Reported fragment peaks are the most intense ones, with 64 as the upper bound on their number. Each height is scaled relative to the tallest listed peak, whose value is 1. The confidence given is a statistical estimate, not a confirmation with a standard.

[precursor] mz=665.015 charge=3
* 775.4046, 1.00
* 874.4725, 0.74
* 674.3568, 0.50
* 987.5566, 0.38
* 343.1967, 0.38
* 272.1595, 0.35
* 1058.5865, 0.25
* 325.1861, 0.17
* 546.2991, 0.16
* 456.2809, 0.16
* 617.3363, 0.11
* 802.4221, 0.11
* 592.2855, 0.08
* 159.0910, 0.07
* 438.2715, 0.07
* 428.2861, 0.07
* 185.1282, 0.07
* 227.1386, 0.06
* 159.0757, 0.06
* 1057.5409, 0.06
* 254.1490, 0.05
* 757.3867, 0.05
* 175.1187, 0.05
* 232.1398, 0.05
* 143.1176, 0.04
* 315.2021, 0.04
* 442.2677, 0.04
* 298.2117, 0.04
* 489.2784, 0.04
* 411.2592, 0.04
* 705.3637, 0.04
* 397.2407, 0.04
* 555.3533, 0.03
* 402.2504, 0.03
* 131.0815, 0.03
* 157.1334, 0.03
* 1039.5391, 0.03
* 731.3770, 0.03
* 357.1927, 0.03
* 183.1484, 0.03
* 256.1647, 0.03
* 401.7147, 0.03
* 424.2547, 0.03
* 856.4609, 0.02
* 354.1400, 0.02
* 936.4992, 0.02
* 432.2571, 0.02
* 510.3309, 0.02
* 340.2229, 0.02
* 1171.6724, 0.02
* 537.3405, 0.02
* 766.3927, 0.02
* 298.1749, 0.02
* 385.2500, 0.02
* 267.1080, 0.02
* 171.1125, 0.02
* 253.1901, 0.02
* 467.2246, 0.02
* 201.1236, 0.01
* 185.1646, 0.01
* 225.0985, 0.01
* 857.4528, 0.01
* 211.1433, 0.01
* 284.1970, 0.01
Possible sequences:
  AVWLISHEPGTPLC[+57.0215]GTVR 90%
Calculated mass: 1992.0251 Da
Intensity explained: 10%
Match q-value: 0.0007
Neutral mass: 1992.023 Da
Peaks accounted for:
- 175.1187: y1+
- 432.2571: y4+
- 592.2855: y5+
- 705.3637: y6+
- 802.4221: y7+
- 401.7147: y7++
- 1057.5409: y10+
- 171.1125: b2+
- 357.1927: b3+
- 936.4992: b8+
- 1039.5391: y10-H2O+
- 143.1176: a2+
- 159.0910: W immonium

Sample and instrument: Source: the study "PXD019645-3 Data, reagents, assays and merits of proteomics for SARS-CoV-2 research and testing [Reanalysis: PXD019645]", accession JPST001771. Sample conditions: material: cells. Protease for the digest: trypsin. Run on Orbitrap Fusion Lumos.